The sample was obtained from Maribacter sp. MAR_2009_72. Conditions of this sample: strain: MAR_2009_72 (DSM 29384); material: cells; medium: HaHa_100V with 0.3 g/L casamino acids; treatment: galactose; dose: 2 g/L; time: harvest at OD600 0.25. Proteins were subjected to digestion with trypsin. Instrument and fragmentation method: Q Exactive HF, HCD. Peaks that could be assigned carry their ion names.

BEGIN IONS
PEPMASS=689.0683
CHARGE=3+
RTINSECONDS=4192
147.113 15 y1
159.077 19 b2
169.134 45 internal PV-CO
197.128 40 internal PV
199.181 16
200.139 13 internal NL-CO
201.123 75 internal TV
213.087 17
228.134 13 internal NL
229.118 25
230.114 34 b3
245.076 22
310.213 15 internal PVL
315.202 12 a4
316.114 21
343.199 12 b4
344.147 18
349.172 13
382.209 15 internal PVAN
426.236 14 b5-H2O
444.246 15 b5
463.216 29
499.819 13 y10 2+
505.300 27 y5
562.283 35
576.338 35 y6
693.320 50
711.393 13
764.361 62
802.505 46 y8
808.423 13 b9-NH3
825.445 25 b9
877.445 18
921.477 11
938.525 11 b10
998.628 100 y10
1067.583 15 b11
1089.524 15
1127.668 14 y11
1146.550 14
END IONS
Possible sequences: {"TGAITPVANLEPVLLAGTTVK": "confident"}
Mods: none; Calculated monoisotopic mass: 2064.1831 Da; Source protein: DNA ligase (ligA, A0ABY0U9M1); Residues whose order the peaks leave open: T1-G2, P6-N9, P12-V13, G17-V20
Looks chimeric with: DLDEAFNDGPDLAMVNSDK (3+), giving b2 229.118, b3 344.147, y3 349.172, y4 463.216, y5 562.283, y7 764.361, y8 877.445, y10 1089.524, y11 1146.550